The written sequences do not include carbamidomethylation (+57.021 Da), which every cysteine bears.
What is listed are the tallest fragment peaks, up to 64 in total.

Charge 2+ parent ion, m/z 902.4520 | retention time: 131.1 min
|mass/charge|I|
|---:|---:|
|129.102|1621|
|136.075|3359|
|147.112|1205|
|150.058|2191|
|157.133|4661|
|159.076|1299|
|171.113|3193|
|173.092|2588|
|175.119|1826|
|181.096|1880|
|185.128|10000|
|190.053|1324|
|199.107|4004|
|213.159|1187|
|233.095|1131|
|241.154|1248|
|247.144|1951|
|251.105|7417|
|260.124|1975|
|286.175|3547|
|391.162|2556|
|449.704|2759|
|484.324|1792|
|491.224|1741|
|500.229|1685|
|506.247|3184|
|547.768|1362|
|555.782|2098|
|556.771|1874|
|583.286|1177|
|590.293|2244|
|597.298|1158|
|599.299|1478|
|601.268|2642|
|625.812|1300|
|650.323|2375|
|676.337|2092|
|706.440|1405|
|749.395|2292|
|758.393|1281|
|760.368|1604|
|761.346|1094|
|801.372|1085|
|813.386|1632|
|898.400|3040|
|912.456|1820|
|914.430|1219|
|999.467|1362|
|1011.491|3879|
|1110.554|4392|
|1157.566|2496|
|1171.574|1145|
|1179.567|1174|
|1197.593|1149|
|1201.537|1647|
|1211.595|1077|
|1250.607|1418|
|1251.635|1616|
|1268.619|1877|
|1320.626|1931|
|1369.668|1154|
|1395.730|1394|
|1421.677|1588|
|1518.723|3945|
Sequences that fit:
1. LATPTYGDLNHLVSATM: very high
Elemental formula: C79H126N20O26S
Calculated mass: 1802.8873 Da
Precursor error: +1.2 ppm
Bonds covered: 9 of 16
From protein: Tubulin beta-3 chain (Tubb3, Q9ERD7)
Residues: 217-233
Precursor neutral mass: 1802.889 Da
Cleavage: one end was not made by the enzyme
Order not fixed by the main ion series: L1-A2, G7-N10, H11-V13, S14-A15
Marked peaks:
| m/z | ion |
|---|---|
| 185.128 | b2 |
| 251.105 | y2 |
| 157.133 | a2 |
| 1518.723 | y14 |
| 286.175 | b3 |
| 136.075 | imm(Y) |
| 391.162 | y4-H2O |
| 1157.566 | y11 |
| 150.058 | y1 |
| 260.124 | int(SAT) |
| 1320.626 | y12 |
| 1421.677 | y13 |
| 1395.730 | b13 |
| 758.393 | y7 |
| 583.286 | b11-H2O 2+ |
| 233.095 | y2-H2O |
| 801.372 | b8-H2O |

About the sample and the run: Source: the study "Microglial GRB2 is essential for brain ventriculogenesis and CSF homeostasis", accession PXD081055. The analysed material came from Mus musculus. The study asks how loss of the adaptor protein GRB2 in microglia affects brain development and cerebrospinal fluid homeostasis. Whole brains from control (Grb2 fl/fl) mice and hydrocephalic mice with microglia-specific Grb2 deletion (Cx3cr1-Cre Grb2 fl/fl) were compared by label-free proteomics. Conditions of this sample: material: whole brain; genotype: microglia-specific Grb2 knockout (Cx3cr1-Cre Grb2 fl/fl); health: hydrocephalus. The proteins were cleaved with trypsin. Mass spectrometer: Q Exactive Plus. Fragmentation method: HCD.